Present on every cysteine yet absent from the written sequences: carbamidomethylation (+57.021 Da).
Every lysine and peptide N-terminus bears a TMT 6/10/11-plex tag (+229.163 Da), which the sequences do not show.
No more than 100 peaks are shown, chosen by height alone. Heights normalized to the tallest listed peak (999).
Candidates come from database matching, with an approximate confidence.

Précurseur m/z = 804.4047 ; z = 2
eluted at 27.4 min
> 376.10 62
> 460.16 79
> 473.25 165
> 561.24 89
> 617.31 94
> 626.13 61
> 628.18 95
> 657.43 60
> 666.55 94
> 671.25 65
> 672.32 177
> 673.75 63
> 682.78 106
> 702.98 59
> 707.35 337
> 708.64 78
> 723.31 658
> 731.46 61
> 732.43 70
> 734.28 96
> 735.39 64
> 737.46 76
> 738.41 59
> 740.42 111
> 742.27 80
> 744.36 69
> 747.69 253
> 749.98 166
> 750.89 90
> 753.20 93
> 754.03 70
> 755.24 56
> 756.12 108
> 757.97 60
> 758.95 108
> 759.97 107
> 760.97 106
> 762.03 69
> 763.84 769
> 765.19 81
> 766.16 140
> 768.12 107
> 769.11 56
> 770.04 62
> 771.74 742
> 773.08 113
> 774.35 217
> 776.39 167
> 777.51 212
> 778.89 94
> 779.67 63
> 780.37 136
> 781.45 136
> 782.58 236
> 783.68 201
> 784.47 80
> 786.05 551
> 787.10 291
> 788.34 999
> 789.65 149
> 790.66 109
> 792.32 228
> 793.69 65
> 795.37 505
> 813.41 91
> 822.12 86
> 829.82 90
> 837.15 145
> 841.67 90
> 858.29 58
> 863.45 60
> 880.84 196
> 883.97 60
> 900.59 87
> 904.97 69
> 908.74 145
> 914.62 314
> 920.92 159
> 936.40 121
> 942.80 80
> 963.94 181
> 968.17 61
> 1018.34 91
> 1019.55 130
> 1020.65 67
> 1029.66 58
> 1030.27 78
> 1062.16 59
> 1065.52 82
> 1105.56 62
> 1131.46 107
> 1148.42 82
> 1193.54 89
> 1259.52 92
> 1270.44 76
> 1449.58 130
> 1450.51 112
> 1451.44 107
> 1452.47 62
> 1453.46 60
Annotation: [(837.15, "y7"), (936.40, "y8"), (1065.52, "y9"), (1193.54, "y10"), (672.32, "b4"), (858.29, "b6"), (1018.34, "b7"), (1131.46, "b8"), (1259.52, "b9"), (753.20, "b5-H2O"), (795.37, "precursor-H2O(2+)")]
Rank 1: GQQEVSCLQSSR
Confidence in the match: 90%
Elemental formula: C61[13C]4H111N20[15N]O24S
Monoisotopic mass: 1606.7936 Da
Precursor mass error: +0.8 ppm
Matched intensity: 11%
Bond coverage: 8 of 11
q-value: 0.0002

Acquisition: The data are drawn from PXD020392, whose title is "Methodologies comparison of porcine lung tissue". Sample origin: Sus scrofa domesticus. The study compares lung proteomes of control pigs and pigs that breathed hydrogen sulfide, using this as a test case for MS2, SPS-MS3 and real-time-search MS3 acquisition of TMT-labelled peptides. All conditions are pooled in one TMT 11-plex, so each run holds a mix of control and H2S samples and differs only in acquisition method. Recorded for this sample: material: lung tissue; tmt mix: control and hydrogen sulfide inhalation lung samples; fraction: fraction 4. The digestion used trypsin. Instrument: Orbitrap Fusion Lumos (fragmentation by CID). Expect fragment mass errors of up to 0.5 m/z.